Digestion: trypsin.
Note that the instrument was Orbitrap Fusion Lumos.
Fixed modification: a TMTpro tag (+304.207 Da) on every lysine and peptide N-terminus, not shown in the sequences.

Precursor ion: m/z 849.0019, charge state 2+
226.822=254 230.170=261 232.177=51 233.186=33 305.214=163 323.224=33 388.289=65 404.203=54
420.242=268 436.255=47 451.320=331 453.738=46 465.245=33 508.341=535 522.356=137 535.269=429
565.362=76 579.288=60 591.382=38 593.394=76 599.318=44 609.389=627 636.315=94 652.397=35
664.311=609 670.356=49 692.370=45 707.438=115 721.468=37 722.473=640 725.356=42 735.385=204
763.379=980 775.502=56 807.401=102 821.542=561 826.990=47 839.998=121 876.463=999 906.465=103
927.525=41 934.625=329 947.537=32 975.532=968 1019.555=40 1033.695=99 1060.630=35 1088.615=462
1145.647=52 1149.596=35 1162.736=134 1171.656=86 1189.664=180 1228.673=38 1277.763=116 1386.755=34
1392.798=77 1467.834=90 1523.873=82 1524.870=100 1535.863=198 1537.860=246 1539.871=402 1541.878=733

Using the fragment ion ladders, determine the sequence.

The precursor sits at m/z 849.0019 with charge 2+, so the neutral mass is 1695.989 Da.

Take water plus a proton (19.018) as the start and read the y series from the C-terminus:
y1 451.320: +432.302 = K(+304.21)
y2 508.341: +57.021 = G
y3 609.389: +101.048 = T
y4 722.473: +113.084 = L/I
y5 821.542: +99.069 = V
y6 934.625: +113.083 = L/I
y7 1033.695: +99.070 = V
y8 1162.736: +129.041 = E
y9 1277.763: +115.027 = D
Interval from the last y ion to the full peptide (MH+): 419.23 = D with the terminal +304.21

b series | from N-terminus | start H+ (1.007):
b1 420.242: +419.235 = D with the terminal +304.21
b2 535.269: +115.027 = D
b3 664.311: +129.042 = E
b4 763.379: +99.068 = V
b5 876.463: +113.084 = L/I
b6 975.532: +99.069 = V
b7 1088.615: +113.083 = L/I
b8 1189.664: +101.049 = T
End of the b ladder to MH+ - H2O: 489.32 = a gap consistent with G + K(+304.21)

The matched peptide reads DDEVIVLTGK and has a calculated mass of 1695.990 Da. Caveat: nothing in these steps tells L from I.

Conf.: almost certain, 99%
Fragment matches: y1+ 451.320, y2+ 508.341, y3+ 609.389, y4+ 722.473, y5+ 821.542, y6+ 934.625, y7+ 1033.695, y8+ 1162.736, y9+ 1277.763, b1+ 420.242, b2+ 535.269, b3+ 664.311, b4+ 763.379, b5+ 876.463, b6+ 975.532, b7+ 1088.615, b8+ 1189.664, y3-H2O+ 591.382, b8-H2O+ 1171.656, b9-H2O+ 1228.673, a3+ 636.315, a4+ 735.385, a6+ 947.537, prec-H2O++ 839.998, whole tag 305.214
Likely also present: MYAVFQSGGK (2+), giving y3+ 565.362, b2+ 599.318, y4+ 652.397, b3+ 670.356, y6+ 927.525